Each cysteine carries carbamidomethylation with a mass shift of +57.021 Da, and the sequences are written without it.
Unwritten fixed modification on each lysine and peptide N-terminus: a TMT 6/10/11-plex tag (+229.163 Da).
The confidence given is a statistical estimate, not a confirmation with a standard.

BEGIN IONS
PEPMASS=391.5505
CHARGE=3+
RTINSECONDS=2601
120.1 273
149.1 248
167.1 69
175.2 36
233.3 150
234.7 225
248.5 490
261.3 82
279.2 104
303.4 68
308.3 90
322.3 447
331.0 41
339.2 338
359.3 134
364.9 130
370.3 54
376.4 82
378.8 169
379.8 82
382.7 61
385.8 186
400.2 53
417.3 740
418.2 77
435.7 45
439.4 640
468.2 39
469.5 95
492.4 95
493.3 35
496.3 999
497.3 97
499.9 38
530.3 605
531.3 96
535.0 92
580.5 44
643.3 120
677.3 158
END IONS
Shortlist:
1) EHFLNQR [0.99]
Elemental formula: C49[13C]4H82N15[15N]O14 | Precursor error: -0.4 ppm | Matched intensity: 67% | Cleavages seen: 6 of 6 | Source protein: RNA helicase (PAPYR_2425, A0ABQ8UQD0) | Order taken from the database: none
Peak annotations:
imm F	120.1
y1	175.2
b2++	248.5
b3++	322.3
y5++	339.2
b1	359.3
b4++	378.8
prec-H2O+++	385.8
y3-NH3	400.2
y3	417.3
y3 iso1	418.2
b5++	435.7
a2	468.2
b2	496.3
b2 iso1	497.3
b6++	499.9
y4	530.3
y4 iso1	531.3
b3	643.3
y5	677.3

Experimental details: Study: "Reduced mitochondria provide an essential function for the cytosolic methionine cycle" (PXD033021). Organism(s): Paratrimastix pyriformis. Recorded for this sample: material: cells; tmt channels: differential centrifugation subcellular fractions (LOPIT). Enzyme used for proteolysis: trypsin. The instrument in this experiment was Orbitrap Fusion; ions were fragmented by CID. Fragments were measured at unit resolution, so match them within 0.5 m/z.